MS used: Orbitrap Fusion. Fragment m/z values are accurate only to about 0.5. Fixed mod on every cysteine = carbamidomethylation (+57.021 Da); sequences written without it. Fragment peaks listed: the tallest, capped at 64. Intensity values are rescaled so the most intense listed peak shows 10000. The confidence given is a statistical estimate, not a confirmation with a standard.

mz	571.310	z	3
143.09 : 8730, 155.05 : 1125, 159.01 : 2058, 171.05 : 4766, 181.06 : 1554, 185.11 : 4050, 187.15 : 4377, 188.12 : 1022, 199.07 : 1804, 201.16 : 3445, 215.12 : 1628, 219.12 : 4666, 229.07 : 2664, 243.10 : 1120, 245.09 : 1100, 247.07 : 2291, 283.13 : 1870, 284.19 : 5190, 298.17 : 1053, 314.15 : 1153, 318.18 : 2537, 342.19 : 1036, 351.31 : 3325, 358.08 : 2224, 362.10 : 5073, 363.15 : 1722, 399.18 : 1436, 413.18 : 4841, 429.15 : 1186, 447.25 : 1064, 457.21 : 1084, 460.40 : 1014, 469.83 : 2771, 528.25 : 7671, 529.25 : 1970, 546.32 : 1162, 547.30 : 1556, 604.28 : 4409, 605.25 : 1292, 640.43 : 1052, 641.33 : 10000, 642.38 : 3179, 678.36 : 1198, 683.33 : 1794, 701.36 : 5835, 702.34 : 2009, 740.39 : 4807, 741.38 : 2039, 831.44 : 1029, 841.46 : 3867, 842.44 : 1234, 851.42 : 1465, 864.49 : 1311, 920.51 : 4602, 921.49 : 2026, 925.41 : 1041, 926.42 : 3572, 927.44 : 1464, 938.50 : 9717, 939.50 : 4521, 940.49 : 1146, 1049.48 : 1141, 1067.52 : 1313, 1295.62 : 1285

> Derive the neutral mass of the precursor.
Subtract 1.00728 from the m/z and multiply the result by 3: 1710.908 Da.

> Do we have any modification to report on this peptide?
Yes. What should be reported: a heavy SILAC label on R15.

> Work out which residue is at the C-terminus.
Residue: arginine (R).

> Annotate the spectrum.
143.09 a2; 171.05 b2; 185.11 y1; 284.19 y2; 318.18 b3; 399.18 b4-18; 413.18 y3; 469.83 y8^2; 528.25 y4; 529.25 y4 iso1; 641.33 y5; 642.38 y5 iso1; 740.39 y6; 741.38 y6 iso1; 841.46 y7; 842.44 y7 iso1; 938.50 y8; 939.50 y8 iso1; 1067.52 y9; 1295.62 y11

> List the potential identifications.
AVFVDLEPTVIDEVR(+10) (99%)

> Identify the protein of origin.
Tubulin alpha-1A chain (TUBA1A, Q71U36), residues 65 to 79; the same sequence is also encoded elsewhere (other genes: 2).